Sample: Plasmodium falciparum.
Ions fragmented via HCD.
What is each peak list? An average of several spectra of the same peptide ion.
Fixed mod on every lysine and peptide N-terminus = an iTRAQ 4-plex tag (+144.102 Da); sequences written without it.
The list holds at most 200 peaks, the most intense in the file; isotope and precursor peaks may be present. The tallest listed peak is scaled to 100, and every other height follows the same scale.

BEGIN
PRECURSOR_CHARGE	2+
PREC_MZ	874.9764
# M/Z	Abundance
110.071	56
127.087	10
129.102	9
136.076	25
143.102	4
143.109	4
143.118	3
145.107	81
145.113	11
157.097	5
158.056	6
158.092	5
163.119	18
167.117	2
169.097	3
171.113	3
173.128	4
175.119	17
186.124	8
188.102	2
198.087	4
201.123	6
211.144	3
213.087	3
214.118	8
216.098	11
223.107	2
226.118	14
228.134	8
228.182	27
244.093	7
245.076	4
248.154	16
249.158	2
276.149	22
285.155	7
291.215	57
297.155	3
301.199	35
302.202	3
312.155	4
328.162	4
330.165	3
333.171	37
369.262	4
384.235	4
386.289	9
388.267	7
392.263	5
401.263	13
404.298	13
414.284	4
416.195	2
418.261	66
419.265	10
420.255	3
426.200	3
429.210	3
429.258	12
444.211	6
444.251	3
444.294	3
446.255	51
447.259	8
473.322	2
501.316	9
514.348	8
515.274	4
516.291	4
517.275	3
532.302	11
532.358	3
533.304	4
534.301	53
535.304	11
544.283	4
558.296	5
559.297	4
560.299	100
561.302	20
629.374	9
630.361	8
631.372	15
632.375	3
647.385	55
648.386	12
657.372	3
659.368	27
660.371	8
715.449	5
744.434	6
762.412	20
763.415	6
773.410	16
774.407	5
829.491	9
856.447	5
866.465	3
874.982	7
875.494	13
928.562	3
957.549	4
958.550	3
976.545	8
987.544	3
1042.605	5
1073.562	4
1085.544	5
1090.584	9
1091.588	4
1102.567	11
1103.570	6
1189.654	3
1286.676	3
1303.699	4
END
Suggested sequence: MGINVNTLDLKQD (99%)
Elemental formula: C69[13C]6H129N19[15N]2O24S
Explained intensity: 67%
Fragment matches:
560.30 → b4
145.11 → cleaved tag
418.26 → a3
647.39 → y4
534.30 → y3
446.26 → b3
333.17 → b2
659.37 → b5
276.15 → b1
561.30 → b4 isotope
762.41 → y5
248.15 → a1
773.41 → b6
631.37 → a5
401.26 → int(KQ)
875.49 → precursor++ isotope
648.39 → y4 isotope
1102.57 → b9
535.30 → y3 isotope
532.30 → a4
216.10 → int(NT)
419.27 → a3 isotope
629.37 → y4-H2O
386.29 → int(LK)
1090.58 → y8
501.32 → int(DLK)
214.12 → int(NV)
228.13 → int(IN)
514.35 → int(LKQ)
630.36 → y4-NH3
447.26 → b3 isotope
660.37 → b5 isotope
976.55 → y7
186.12 → int(NV-CO)
244.09 → y2-H2O
285.16 → int(GIN)
874.98 → precursor++
744.43 → b11++
763.42 → y5 isotope
444.21 → int(NTLD)
1103.57 → b9 isotope
774.41 → b6 isotope
856.45 → b7-H2O
1085.54 → b9-NH3
1073.56 → y8-NH3
1091.59 → y8 isotope
312.16 → int(TLD-H2O)
198.09 → int(NT-H2O)
533.30 → a4 isotope
1303.70 → y10
516.29 → y3-H2O
328.16 → int(NVN)
245.08 → y2-NH3
632.38 → a5 isotope
1189.65 → y9
330.17 → int(TLD)
866.47 → precursor-NH3++
517.28 → y3-NH3
1286.68 → y10-NH3
143.12 → int(GI-CO)
429.21 → int(NVNT)
171.11 → int(GI)
987.54 → b8
249.16 → a1 isotope
188.10 → int(NT-CO)